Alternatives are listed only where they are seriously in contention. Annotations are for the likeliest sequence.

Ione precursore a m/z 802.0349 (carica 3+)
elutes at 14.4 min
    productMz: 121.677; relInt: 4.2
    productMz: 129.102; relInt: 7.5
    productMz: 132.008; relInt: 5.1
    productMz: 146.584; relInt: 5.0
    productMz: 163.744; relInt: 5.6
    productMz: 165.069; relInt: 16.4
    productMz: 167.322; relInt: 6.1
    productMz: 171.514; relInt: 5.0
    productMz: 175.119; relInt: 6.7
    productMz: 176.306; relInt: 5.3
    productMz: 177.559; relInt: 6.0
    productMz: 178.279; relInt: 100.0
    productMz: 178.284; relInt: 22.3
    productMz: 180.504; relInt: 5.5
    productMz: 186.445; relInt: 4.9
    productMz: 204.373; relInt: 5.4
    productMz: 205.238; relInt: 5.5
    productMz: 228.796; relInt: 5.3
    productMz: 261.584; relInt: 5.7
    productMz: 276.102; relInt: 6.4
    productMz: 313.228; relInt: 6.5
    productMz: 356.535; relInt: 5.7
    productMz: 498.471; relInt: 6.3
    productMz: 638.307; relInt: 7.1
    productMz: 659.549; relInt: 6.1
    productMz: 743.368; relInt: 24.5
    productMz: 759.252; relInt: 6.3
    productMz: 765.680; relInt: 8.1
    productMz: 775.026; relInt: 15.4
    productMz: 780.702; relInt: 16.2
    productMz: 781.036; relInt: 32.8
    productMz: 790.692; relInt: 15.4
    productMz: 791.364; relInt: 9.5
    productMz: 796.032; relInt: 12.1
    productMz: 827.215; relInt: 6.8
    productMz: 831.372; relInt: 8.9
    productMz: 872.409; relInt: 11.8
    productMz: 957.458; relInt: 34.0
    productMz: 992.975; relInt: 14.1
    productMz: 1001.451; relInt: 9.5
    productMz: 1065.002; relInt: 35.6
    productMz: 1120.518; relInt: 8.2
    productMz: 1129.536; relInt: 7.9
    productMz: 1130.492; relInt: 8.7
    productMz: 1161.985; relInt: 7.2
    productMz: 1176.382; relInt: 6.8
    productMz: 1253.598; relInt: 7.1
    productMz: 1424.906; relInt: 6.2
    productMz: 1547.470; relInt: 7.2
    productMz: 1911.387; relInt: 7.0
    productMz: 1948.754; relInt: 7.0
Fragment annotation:
- 1065.002: y19++
- 957.458: y16++
- 781.036: prec-CH4SO+++ M+1
- 743.368: y6
- 780.702: prec-CH4SO+++
- 992.975: y17++
- 796.032: prec-H2O+++
- 872.409: y7
- 1001.451: y8
- 831.372: b15++
- 1130.492: y9
- 1120.518: y20-NH3++
- 175.119: y1
- 276.102: b2
Candidate peptides: {"M[+15.9949]QGSAPAKEETKEEEPQEVDR": 0.90}
Elemental formula: C97H158N28O41S | Precursor mass error: -1.3 ppm | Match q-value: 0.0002 | Species: Bacillus subtilis | Observed mass: 2403.083 Da | Residues whose order the peaks leave open: M1-Q2, G3-S4, P6-K12, P16-D20

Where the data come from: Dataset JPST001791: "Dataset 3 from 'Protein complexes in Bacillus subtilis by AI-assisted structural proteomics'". The sample comes from Bacillus subtilis subsp. subtilis str. 168. In-cell crosslinking mass spectrometry with the cleavable crosslinker DSSO was used to map protein-protein interactions in Bacillus subtilis. For this dataset the soluble proteome of crosslinked cells was separated by protein size exclusion chromatography into pools, each digested, with crosslinked peptides enriched and fractionated by cation exchange and peptide size exclusion chromatography before LC-MS; results were used to validate AlphaFold-Multimer models. The proteins underwent trypsin digestion. Measured on Orbitrap Fusion Lumos.